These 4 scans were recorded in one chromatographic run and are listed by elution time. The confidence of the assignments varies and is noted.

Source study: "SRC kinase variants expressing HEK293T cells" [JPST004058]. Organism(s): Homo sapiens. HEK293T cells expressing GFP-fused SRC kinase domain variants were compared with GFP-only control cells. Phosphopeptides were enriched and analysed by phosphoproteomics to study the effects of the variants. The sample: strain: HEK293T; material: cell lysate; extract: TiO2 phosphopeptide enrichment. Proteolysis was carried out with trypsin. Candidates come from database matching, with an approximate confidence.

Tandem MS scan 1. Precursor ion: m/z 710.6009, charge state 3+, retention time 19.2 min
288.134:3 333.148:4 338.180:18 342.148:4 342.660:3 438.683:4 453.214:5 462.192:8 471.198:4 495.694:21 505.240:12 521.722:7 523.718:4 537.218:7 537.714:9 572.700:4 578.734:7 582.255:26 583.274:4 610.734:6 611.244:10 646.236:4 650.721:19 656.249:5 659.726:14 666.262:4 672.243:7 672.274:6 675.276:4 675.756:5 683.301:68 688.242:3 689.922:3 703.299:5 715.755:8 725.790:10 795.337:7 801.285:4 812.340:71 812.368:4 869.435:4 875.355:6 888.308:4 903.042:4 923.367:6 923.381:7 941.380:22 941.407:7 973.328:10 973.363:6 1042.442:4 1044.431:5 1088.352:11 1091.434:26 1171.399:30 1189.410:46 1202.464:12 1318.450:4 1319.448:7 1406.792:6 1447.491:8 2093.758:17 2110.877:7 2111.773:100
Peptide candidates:
#1 M[Oxidation]AS[Phospho]GTASRSEDEES[Phospho]LAGQK (very weak)
#2 M[Oxidation]ASGTASRS[Phospho]EDEES[Phospho]LAGQK (very weak)
#3 M[Oxidation]ASGT[Phospho]ASRSEDEES[Phospho]LAGQK (very weak)
#4 M[Oxidation]ASGTAS[Phospho]RSEDEES[Phospho]LAGQK (very weak)
The fragments leave the site open.
Ion assignments for the first candidate: 333.148: y6-H2O++ | 462.192: y8-H2O++ | 471.198: y8++ | 610.734: b12-H3PO4++ | 650.721: b12-H2O++ | 659.726: b12++ | 683.301: y6+ | 812.340: y7+ | 923.381: y8-H2O+ | 941.380: y8+ | 1091.434: b11-H3PO4+ | 1171.399: b11-H2O+ | 1189.410: b11+ | 1318.450: b12+ | 1447.491: b13+

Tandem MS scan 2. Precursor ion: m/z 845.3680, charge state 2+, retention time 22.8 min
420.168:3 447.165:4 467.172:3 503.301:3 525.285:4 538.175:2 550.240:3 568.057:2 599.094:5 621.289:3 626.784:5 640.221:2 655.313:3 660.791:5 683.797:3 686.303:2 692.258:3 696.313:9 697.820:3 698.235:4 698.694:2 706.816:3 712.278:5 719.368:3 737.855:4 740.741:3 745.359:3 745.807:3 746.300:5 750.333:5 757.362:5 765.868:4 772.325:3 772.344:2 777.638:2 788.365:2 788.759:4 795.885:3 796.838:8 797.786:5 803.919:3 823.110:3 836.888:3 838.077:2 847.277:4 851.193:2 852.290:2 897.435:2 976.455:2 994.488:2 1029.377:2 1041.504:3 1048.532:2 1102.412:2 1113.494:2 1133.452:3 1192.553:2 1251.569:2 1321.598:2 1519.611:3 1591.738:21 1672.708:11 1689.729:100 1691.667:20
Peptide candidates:
#1 TVAS[Phospho]PC[Carbamidomethyl]SSTESLSQR (strong)
Modified residues: phosphorylation on S4 and carbamidomethylation on C6 | Matched intensity: 9% | Bond coverage: 4 of 14 | Organism: Homo sapiens
Ion assignments: 503.301: y4+ | 660.791: y12-H3PO4++ | 696.313: y13-H3PO4++ | 719.368: y6+ | 772.325: b8-H3PO4+ | 852.290: b8-H2O+ | 976.455: y9-H2O+ | 994.488: y9+ | 1251.569: y11+

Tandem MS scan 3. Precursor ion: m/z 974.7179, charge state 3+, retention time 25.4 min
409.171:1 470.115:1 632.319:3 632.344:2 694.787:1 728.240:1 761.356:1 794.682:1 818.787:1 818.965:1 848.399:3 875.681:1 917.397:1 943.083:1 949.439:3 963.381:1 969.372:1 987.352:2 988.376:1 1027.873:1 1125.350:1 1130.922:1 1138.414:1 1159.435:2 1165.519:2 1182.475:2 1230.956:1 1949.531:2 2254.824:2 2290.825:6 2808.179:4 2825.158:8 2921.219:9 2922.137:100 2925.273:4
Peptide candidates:
#1 SSSSLGS[Phospho]GSSRDSISS[Phospho]DSETSEPLSC[Carbamidomethyl]R (very weak)
#2 SSSSLGS[Phospho]GSSRDSIS[Phospho]SDSETSEPLSC[Carbamidomethyl]R (very weak)
#3 SSSSLGSGS[Phospho]SRDSISS[Phospho]DSETSEPLSC[Carbamidomethyl]R (very weak)
#4 S[Phospho]SSSLGSGSSRDSISS[Phospho]DSETSEPLSC[Carbamidomethyl]R (very weak)
The fragments leave the site open.
Ion assignments for the first candidate: 632.319: y5+ | 694.787: b14++ | 761.356: y6+ | 848.399: y7+ | 949.439: y8+ | 987.352: b19++ | 1165.519: y10+ | 1230.956: y22++ | 2290.825: b22+ | 2922.137: p+

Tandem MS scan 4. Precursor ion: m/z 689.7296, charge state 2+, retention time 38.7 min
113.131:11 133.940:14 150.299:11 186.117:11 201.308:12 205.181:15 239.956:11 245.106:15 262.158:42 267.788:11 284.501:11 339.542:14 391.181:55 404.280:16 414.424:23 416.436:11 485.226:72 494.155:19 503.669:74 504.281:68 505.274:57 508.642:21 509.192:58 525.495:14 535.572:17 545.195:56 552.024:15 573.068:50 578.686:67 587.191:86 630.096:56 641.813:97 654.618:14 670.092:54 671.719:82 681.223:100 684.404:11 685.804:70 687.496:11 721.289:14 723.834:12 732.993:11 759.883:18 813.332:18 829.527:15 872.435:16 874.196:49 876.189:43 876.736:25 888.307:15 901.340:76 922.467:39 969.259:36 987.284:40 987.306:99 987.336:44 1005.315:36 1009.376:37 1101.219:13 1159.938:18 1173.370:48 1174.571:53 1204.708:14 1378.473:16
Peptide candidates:
#1 GNS[Phospho]PPSS[Phospho]GEAC[Carbamidomethyl]R (very weak)
#2 GNS[Phospho]PPS[Phospho]SGEAC[Carbamidomethyl]R (very weak)
The fragments leave the site open.
Ion assignments for the first candidate: 681.223: p-NH3++